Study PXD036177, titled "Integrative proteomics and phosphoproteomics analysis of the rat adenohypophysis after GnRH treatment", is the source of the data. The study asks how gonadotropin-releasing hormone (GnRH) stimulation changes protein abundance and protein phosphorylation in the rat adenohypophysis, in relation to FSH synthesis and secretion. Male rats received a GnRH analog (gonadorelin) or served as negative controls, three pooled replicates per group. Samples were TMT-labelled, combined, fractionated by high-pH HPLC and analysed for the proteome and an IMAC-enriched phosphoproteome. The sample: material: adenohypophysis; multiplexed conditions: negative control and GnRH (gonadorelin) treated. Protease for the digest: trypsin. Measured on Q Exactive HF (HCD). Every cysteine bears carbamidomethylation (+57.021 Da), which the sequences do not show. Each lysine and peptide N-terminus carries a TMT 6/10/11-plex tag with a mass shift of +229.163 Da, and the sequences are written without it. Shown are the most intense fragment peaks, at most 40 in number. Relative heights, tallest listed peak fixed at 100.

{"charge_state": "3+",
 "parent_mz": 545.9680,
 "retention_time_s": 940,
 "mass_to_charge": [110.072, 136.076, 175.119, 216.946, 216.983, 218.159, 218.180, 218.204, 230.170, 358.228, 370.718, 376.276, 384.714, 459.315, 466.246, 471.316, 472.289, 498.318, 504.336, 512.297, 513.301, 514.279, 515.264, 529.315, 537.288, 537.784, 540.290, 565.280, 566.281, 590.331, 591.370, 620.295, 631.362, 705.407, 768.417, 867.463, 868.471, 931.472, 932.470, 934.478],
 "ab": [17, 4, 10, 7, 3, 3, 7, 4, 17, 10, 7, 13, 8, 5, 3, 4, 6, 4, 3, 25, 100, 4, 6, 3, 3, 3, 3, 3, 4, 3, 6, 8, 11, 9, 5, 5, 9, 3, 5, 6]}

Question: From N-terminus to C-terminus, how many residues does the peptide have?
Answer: 11 amino acid residues.

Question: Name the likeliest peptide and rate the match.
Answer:
  LSGGSHYNSQK: very strong, 99%

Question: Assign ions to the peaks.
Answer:
imm H: 110.072
intact tag: 230.170
y1: 376.276
b5: 631.362
y5: 868.471
y4: 705.407
b6++: 384.714
y3: 591.370
b6: 768.417
a3: 459.315
imm Y: 136.076
p-NH3+++: 540.290
y7-H2O++: 537.784
b7: 931.472
y2: 504.336
b7++: 466.246

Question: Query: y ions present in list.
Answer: y1, y2, y3, y4 and y5.